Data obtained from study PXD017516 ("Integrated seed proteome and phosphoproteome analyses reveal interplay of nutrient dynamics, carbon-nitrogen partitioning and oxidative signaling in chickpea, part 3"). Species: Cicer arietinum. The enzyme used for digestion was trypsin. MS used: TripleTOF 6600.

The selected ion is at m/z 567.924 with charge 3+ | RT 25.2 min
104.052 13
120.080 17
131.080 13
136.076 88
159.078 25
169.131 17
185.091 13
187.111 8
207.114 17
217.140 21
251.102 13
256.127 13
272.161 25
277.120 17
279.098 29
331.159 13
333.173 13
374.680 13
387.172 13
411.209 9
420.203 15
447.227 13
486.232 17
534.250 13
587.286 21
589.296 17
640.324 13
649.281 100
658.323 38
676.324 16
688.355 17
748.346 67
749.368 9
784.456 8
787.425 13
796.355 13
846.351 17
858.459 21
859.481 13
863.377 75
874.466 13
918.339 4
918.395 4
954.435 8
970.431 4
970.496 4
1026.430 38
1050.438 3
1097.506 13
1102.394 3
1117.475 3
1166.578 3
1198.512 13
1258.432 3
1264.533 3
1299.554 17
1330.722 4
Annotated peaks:
  333.173 y3 +GEK
  420.203 y4 +S
  534.250 y5 +N
  649.281 y6 +D
  748.346 y7 +V
  374.680 y7++
  863.377 y8 +D
  1026.430 y9 +Y
  1198.512 y11 +TA
  1299.554 y12 +T
  159.078 b2 +SA
  272.161 b3 +L
  676.324 b7
  954.435 b9 +YD
  846.351 y8-NH3
  486.232 b5-H2O
  587.286 b6-H2O
  658.323 b7-H2O
  1264.533 b12-H2O
  131.080 a2
  251.102 int. YD-CO
  279.098 int. YD
  447.227 int. LMTT
  104.052 immonium M
  136.076 immonium Y
Candidates, best first:
* SALMTTAYDVDNSGEK (0.99)
Molecular formula: C70H112N18O29S; Calculated monoisotopic mass: 1700.7563 Da; Intensity explained: 67%; Cleavages seen: 11 of 15; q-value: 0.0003; Organism: Cicer arietinum; Measured neutral mass: 1700.750 Da